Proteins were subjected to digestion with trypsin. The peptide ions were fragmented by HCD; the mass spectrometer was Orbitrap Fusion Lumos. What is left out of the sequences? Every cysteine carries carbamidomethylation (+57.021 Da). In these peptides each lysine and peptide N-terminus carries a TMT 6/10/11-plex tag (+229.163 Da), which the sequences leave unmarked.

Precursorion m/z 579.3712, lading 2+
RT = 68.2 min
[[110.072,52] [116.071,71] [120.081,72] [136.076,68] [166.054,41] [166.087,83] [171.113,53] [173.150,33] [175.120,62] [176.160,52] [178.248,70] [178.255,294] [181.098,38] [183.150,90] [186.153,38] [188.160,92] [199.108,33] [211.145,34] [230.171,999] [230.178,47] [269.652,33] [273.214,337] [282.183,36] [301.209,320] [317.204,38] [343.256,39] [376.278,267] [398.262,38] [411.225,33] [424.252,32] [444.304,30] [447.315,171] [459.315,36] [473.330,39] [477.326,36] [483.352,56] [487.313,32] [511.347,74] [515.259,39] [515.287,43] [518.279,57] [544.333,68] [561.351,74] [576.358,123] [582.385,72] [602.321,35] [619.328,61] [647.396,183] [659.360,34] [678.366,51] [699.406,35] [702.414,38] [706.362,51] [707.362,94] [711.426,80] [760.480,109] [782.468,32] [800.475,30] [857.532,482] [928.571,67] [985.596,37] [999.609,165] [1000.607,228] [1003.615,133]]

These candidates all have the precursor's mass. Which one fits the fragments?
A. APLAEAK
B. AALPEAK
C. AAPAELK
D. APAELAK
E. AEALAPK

A, that is, APLAEAK. Matched b and y ions by option: 12 for A, 8 for B, 4 for C, 8 for D and 5 for E.

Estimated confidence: very strong
What each peak is: 230.171 (whole tag); 857.532 (y6); 273.214 (a1); 301.209 (b1); 376.278 (y1); 647.396 (y4); 447.315 (y2); 576.358 (y3); 760.480 (y5); 711.426 (b5); 511.347 (b3); 582.385 (b4); 483.352 (a3); 398.262 (b2); 282.183 (int PLA); 411.225 (int PLAE); 782.468 (b6)